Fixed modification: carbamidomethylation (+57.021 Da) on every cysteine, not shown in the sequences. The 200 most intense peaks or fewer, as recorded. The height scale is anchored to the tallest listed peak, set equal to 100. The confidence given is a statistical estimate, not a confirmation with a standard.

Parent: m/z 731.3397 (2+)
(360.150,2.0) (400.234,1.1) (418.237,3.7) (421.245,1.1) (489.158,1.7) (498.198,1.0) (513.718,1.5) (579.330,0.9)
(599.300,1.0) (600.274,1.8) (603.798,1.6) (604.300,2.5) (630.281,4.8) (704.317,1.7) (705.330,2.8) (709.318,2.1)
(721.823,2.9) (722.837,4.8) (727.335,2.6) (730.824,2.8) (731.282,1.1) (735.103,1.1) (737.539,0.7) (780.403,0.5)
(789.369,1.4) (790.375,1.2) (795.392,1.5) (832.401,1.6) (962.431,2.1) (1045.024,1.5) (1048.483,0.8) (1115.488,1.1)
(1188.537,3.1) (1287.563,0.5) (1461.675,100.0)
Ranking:
- AGERSEPMADATAR | 90%
Monoisotopic mass: 1460.6678 Da | Error: -2.0 ppm | Bonds covered: 7 of 13 | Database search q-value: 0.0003 | Measured neutral mass: 1460.665 Da
Peak assignments: 1461.675: precursor, 630.281: b6, 722.837: precursor-NH3++, 418.237: y4, 727.335: b7, 604.300: y6, 709.318: b7-H2O, 832.401: y8, 513.718: b10-H2O++, 400.234: y4-H2O, 1115.488: b11, 1048.483: y10, 1287.563: b13

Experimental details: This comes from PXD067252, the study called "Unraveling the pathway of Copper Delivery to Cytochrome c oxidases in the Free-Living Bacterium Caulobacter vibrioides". The sample was taken from Caulobacter vibrioides NA1000. Sample conditions: strain: NA1000; material: whole cells. Protein cleavage by trypsin. For these measurements the instrument was timsTOF Pro.